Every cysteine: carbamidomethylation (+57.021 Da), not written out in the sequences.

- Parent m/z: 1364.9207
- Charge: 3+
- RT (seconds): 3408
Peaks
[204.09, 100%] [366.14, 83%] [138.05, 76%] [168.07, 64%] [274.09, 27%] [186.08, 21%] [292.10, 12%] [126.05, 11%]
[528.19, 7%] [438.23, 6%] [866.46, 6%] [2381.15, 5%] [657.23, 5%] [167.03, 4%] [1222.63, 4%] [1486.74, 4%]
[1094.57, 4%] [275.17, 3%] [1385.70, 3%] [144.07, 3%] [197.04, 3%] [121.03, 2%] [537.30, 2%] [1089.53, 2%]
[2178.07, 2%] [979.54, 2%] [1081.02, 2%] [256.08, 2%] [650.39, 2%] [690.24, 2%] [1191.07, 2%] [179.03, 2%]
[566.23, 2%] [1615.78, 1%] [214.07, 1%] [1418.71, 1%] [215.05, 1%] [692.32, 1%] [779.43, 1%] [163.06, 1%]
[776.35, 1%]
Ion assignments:
| m/z | ion |
|---|---|
| 275.17 | y3 |
| 438.23 | y4 |
| 537.30 | y5 |
| 650.39 | y6 |
| 779.43 | y7 |
| 866.46 | y8 |
| 979.54 | y9 |
| 1094.57 | y10 |
| 1222.63 | y11 |
| 1385.70 | y12 |
| 1486.74 | y13 |
| 1615.78 | y14 |
| 692.32 | b6 |
| 776.35 | b7-NH3 |
| 138.05 | oxonium HexNAc fragment |
| 144.07 | oxonium HexNAc fragment |
| 168.07 | oxonium HexNAc-2H2O |
| 186.08 | oxonium HexNAc-H2O |
| 204.09 | oxonium HexNAc |
| 274.09 | oxonium NeuAc-H2O |
| 292.10 | oxonium NeuAc |
| 366.14 | oxonium HexHexNAc |
| 528.19 | oxonium Hex2HexNAc |
| 657.23 | oxonium HexHexNAcNeuAc |
| 1089.53 | Y0++ |
| 1191.07 | Y1++ |
| 2178.07 | Y0 |
| 2381.15 | Y1 |
Peptide matches:
1. SLTFN(+1913.68)ETYQDISELVYGAK isolated at M+1, 90%
Modifications: an N-glycan of composition HexNAc4Hex5NeuAc1 on N5 | Elemental formula: C171H267N27O87 | Theoretical neutral mass: 4090.7299 Da | Intensity explained: 93% | Bonds covered: 12 of 18 | Protein: Antithrombin-III (SERPINC1, P01008) | Species: Homo sapiens | Order not fixed by the main ion series: S1-N5, G17-K19

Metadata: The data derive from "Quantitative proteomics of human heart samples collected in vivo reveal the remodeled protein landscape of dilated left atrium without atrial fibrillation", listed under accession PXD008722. Sample organism: Homo sapiens. Experimental condition: material: right atrium biopsy; clinical group: mitral valve regurgitation; fraction: 9. The digesting enzyme was trypsin. Tandem mass spectra were obtained on Q Exactive by means of HCD fragmentation.